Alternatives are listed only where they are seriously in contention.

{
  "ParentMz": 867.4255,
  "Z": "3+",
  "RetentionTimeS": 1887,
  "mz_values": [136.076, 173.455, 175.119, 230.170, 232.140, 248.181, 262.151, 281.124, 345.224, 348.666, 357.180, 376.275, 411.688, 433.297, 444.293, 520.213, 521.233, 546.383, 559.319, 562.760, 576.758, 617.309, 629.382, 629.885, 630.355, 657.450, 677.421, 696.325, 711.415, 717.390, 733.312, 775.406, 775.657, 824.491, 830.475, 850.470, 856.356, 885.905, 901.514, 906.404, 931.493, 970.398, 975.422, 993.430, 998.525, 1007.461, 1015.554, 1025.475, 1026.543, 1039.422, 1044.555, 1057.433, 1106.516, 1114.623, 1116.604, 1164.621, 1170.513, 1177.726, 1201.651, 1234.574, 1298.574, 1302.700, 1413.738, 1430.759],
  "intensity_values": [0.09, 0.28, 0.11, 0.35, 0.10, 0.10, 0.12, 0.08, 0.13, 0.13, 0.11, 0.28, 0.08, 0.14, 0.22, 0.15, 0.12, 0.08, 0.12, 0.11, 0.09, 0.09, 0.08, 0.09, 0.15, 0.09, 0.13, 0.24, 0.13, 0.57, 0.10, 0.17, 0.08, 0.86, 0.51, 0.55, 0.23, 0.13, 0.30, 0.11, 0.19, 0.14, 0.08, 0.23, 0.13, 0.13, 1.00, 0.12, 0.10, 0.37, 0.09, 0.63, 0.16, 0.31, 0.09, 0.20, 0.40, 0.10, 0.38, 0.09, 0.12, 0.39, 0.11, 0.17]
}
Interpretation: (+229.16)-TM(+15.99)M(+15.99)AC(+57.02)GGSIQTSVNALSADVLGR
Confidence: confident, 99%
Other possibilities: none in contention
Mods: a TMT 6/10/11-plex tag on the N-terminus, oxidation on M2, oxidation on M3 and carbamidomethylation on C5
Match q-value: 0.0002
Source protein: T-complex protein 1 subunit eta (CCT7, Q99832)
Location: 322-344
Organism: Homo sapiens
Precursor neutral mass: 2599.255 Da
Peak labels: y1 = 175.119; y2 = 232.140; y3 = 345.224; y4 = 444.293; y5 = 559.319; y6 = 630.355; y7 = 717.390; y8 = 830.475; y9 = 901.514; y10 = 1015.554; y11 = 1114.623; y12 = 1201.651; y13 = 1302.700; y14 = 1430.759; b4 = 696.325; b5 = 856.356; b7 = 970.398; b8 = 1057.433; b9 = 1170.513; b10 = 1298.574; y10-NH3 = 998.525; y14-NH3 = 1413.738; b7-CH4SO = 906.404; b8-CH4SO = 993.430; b8-H2O = 1039.422; b9-CH4SO = 1106.516; b10-CH4SO = 1234.574; cleaved tag = 230.170

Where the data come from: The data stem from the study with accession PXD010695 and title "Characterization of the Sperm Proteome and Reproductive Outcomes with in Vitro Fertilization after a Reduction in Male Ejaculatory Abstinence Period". The material is from Homo sapiens. Sample conditions: material: sperm from semen; clinical group: normal. Digestion of the proteins employed trypsin. Mass spectrometer: Orbitrap Fusion. Fragmentation method: HCD.